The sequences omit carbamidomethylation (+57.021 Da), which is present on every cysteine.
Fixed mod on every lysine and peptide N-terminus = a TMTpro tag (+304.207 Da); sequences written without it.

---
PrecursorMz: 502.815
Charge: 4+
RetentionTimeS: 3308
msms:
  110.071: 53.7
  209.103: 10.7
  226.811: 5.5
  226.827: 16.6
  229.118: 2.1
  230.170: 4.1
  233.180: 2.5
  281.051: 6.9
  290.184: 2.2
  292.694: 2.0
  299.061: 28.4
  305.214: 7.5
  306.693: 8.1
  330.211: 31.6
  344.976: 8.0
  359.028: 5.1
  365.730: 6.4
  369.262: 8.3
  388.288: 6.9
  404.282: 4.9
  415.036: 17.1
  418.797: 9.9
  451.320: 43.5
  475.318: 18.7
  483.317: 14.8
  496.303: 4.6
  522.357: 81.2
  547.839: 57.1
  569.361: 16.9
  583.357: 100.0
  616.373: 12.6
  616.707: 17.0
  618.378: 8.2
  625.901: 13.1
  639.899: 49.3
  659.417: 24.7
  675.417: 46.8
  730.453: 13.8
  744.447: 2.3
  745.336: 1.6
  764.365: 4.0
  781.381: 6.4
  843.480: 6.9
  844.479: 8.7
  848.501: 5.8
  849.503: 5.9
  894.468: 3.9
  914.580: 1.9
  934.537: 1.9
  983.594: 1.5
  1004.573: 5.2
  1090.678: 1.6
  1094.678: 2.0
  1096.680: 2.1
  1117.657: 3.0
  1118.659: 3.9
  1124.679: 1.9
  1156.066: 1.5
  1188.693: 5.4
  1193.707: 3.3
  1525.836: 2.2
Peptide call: KVEEAIAHAK (99%)
Chemical formula: C72[13C]21H157N17[15N]6O24
Calculated mass: 2007.2298 Da
Cleavages seen: 9 of 9
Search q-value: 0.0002
Protein: Endonuclease MutS2 (mutS, Q6MNH7)
Observed mass: 2007.231 Da
Order not shown by the fragments: none
Peaks accounted for:
| m/z | ion |
|---|---|
| 110.071 | imm(H) |
| 209.103 | AH internal |
| 229.118 | VE internal |
| 305.214 | cleaved tag |
| 330.211 | y3++ |
| 365.730 | y4++ |
| 369.262 | b1++ |
| 418.797 | b2++ |
| 451.320 | y1 |
| 483.317 | b3++ |
| 496.303 | b8+++ |
| 522.357 | y2 |
| 547.839 | b4++ |
| 583.357 | b5++ |
| 639.899 | b6++ |
| 659.417 | y3 |
| 675.417 | b7++ |
| 730.453 | y4 |
| 914.580 | y6 |
| 1094.678 | b4 |

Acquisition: Biological source: Bdellovibrio bacteriovorus HD100. Experimental condition: strain: HD100 and K-12 MG1655; material: cell pellet; genotype: wild type; medium: Ca/HEPES buffer. The peptides result from digestion with trypsin. These spectra were measured on Orbitrap Fusion Lumos.